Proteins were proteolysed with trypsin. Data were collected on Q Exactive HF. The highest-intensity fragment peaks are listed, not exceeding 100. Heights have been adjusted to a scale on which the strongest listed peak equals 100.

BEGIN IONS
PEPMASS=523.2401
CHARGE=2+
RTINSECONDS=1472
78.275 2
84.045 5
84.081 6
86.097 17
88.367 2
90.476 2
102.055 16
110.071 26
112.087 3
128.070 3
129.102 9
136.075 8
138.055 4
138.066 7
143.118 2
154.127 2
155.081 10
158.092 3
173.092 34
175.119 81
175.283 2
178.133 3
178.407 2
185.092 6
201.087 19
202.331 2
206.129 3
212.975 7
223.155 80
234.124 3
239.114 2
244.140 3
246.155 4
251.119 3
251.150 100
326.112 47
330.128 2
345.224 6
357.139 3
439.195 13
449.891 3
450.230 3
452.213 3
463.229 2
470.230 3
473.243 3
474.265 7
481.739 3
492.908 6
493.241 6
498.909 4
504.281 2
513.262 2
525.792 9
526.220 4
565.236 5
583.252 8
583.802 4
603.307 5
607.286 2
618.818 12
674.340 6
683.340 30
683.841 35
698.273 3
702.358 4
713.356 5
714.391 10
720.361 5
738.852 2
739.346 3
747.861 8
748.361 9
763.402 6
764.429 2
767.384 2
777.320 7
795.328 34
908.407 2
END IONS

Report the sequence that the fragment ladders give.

The precursor at m/z 523.2401 with charge 2+ has a neutral mass of 1044.466 Da.

y series, read from the C-terminus, beginning at water plus a proton (19.018):
y1 175.119: +156.101 = R
y2 326.112: +150.993 = C(+47.98)
y3 439.195: +113.083 = L/I
y4 526.220: +87.025 = S
y5 583.252: +57.032 = G
y6 698.273: +115.021 = D
y7 795.328: +97.055 = P
y8 908.407: +113.079 = L/I
How far from the last y ion to MH+? 137.07 = H

b ladder (N-terminus first), start = proton (1.007):
b2 251.150: +250.143 = a gap that could be H + L/I
b4 463.229: +212.079 = a gap that could be D + P
b6 607.286: +144.057 = a gap that could be G + S
b7 720.361: +113.075 = L/I
Interval from the last b ion to the full peptide (MH+ less H2O): 307.10 = a gap, not read here

The matching peptide is HLPDGSIC(+47.98)R; 1044.466 Da is its calculated mass. The masses do not tell L from I, so that choice is not read from the ladders.

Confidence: 90%
Assignments: 86.097 (immonium L/I), 110.071 (immonium H), 112.087 (immonium R-NH3), 158.092 (y1-NH3), 175.119 (y1), 223.155 (a2), 251.150 (b2), 326.112 (y2), 357.139 (int(PDGS)), 439.195 (y3), 463.229 (b4), 526.220 (y4), 565.236 (y5-H2O), 583.252 (y5), 607.286 (b6), 698.273 (y6), 702.358 (b7-H2O), 720.361 (b7), 777.320 (y7-H2O), 795.328 (y7), 908.407 (y8)